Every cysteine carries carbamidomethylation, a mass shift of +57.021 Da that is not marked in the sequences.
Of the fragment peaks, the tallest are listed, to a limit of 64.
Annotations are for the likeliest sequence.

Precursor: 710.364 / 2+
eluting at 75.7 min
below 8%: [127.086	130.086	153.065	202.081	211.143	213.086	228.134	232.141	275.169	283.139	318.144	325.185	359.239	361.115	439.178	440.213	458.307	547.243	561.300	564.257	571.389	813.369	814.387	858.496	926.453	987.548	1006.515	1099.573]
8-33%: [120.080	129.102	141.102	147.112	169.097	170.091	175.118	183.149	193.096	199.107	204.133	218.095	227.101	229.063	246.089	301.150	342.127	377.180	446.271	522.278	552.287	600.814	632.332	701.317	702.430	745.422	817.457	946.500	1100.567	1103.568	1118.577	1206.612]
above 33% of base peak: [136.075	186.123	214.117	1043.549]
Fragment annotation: 175.12 is y1 +R, 359.24 is y3 +AL, 458.31 is y4 +V, 571.39 is y5 +I, 702.43 is y6 +M, 817.46 is y7 +D, 946.50 is y8 +E, 1043.55 is y9 +P, 522.28 is y9++, 1206.61 is y10 +Y, 214.12 is b2 +NV, 377.18 is b3 +Y, 186.12 is a2, 199.11 is int PE-CO, 227.10 is int PE, 342.13 is int PED, 136.08 is immonium Y
Leading candidate: NVYPEDMIVALR
Match confidence: 99%
Next best: nothing close
Modifications: none
Share of listed intensity explained: 52%
Taxon: Mus musculus

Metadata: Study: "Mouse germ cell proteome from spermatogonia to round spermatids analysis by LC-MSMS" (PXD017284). The sample was prepared from Mus musculus. Sample conditions: material: male germ cells; fraction: fraction 2. Cleavage enzyme: trypsin. Run on Q Exactive HF, fragmented with HCD.